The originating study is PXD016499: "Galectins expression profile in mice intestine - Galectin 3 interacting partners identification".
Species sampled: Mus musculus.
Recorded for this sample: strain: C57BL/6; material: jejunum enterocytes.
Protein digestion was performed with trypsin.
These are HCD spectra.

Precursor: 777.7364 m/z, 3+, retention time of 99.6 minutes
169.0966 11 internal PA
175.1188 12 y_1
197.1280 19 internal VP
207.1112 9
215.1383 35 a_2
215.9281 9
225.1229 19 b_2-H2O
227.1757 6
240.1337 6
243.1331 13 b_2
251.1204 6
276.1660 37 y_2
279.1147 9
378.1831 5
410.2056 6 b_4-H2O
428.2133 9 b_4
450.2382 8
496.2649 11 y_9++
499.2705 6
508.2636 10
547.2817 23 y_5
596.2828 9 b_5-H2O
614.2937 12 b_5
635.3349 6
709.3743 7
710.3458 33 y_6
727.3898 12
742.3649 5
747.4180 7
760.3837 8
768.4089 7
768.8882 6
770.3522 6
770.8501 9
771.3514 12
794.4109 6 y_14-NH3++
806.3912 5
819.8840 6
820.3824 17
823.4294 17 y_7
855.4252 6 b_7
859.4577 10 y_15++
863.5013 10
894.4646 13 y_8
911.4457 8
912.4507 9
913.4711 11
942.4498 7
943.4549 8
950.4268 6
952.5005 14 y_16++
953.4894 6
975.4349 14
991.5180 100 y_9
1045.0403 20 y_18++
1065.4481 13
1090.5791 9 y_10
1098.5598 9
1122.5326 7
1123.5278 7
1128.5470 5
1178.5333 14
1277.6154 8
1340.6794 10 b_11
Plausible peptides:
1) (ac)-SLGQWLQEEKVPAIYGVDTR - strong
Modified residues: acetylation on the N-terminus | Precursor error: -1.4 ppm | Explained intensity: 58% | Cleavages seen: 12 of 19 | Protein match: Carbamoyl-phosphate synthase [ammonia], mitochondrial (Cps1, Q8C196) | Measured neutral mass: 2330.187 Da